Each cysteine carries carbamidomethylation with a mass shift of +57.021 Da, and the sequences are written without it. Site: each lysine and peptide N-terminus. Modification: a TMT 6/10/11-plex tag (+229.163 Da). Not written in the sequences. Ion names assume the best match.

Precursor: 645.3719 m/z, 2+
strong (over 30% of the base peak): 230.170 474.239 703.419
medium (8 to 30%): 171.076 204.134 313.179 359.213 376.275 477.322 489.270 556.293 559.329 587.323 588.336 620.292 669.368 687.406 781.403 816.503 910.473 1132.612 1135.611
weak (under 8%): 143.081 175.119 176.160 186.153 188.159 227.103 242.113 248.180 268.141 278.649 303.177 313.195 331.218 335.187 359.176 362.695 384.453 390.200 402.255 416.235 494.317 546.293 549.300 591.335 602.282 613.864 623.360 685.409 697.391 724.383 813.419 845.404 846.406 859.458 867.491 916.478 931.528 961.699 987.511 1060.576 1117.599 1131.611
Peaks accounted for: 376.275 -> y1 +K; 477.322 -> y2 +T; 703.419 -> y4 +PE; 816.503 -> y5 +I; 931.528 -> y6 +D; 359.213 -> b1 +E; 474.239 -> b2 +D; 587.323 -> b3 +I; 813.419 -> b5 +PE; 685.409 -> y4-18; 331.218 -> a1; 559.329 -> a3; 227.103 -> int PE; 230.170 -> cleaved tag
Call: EDIPETK
Confidence: 0.95
Modifications: only the fixed ones; Calculated mass: 1288.7280 Da; Precursor error: +0.9 ppm; Backbone bonds with an ion: 5 of 6; From protein: N-myc-interactor (NMI, Q13287); Protein's organism: Homo sapiens; Precursor neutral mass: 1288.729 Da; Residues the ladder does not order: P4-E5

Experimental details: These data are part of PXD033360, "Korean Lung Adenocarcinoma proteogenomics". The sample analysed here came from Homo sapiens. Enzyme used for proteolysis: trypsin. The instrument in this experiment was Q Exactive; ions were fragmented by HCD.